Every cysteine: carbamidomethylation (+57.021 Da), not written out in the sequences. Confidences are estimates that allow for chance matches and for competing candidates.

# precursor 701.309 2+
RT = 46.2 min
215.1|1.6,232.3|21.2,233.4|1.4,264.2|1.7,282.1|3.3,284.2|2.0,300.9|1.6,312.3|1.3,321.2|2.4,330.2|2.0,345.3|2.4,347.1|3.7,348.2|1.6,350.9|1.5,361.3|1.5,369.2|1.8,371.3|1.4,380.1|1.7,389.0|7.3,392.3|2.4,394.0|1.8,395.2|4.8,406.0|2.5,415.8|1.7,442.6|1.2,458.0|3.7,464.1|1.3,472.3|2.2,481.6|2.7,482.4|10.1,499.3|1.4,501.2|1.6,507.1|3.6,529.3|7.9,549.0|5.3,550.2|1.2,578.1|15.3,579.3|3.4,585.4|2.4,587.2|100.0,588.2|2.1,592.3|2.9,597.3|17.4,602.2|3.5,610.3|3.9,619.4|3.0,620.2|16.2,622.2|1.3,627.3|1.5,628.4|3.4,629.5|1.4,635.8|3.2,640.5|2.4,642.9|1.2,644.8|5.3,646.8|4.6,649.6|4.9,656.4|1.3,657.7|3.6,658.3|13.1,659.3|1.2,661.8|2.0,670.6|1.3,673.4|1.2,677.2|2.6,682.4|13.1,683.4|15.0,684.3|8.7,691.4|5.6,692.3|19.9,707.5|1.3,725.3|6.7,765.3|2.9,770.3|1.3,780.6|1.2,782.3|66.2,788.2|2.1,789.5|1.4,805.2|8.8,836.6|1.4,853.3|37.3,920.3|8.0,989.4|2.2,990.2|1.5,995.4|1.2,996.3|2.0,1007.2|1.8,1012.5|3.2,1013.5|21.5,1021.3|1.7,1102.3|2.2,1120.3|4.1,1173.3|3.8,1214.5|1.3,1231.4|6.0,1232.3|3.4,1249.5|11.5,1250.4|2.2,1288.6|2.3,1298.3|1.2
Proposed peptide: LDCCAGQDSLEK[Label:13C(6)] (prob. 99%)
Monoisotopic mass: 1400.6007 Da
Matched intensity: 64%
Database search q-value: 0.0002
Protein match: Secernin-1 (Scrn1, Q9CZC8)
Residues: 233-244
Organism: Mus musculus
Observed mass: 1400.603 Da
Fragment matches: 587.2 is y(10) 2+, 782.3 is y(7), 853.3 is y(8), 1013.5 is y(9), 692.3 is precursor-H2O 2+, 597.3 is y(5), 620.2 is b(5), 578.1 is y(10)-H2O 2+, 1249.5 is b(11), 482.4 is y(4), 805.2 is b(7), 920.3 is b(8), 389.0 is b(3), 725.3 is y(6), 1231.4 is b(11)-H2O, 644.8 is y(11) 2+, 395.2 is y(3), 1120.3 is b(10), 602.2 is b(5)-H2O, 1232.3 is b(11)-H2O 13C, 282.1 is y(2), 765.3 is y(7)-NH3, 677.2 is b(6), 1288.6 is y(11), 1250.4 is b(11) 13C, 1102.3 is b(10)-H2O, 989.4 is b(9)-H2O, 788.2 is b(7)-NH3, 996.3 is y(9)-NH3

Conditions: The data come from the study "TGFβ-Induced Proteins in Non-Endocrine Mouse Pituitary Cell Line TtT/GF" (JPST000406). Organism of origin: Mus musculus. Recorded for this sample: strain: TtT/GF; material: cultured cells; silac mix: vehicle (light) and SB431542 TGFβ receptor I inhibitor (heavy); fraction: fraction 1. The digest was prepared with trypsin. The spectra were recorded on LTQ Orbitrap. Fragment masses are of low resolution, good to about 0.5 m/z.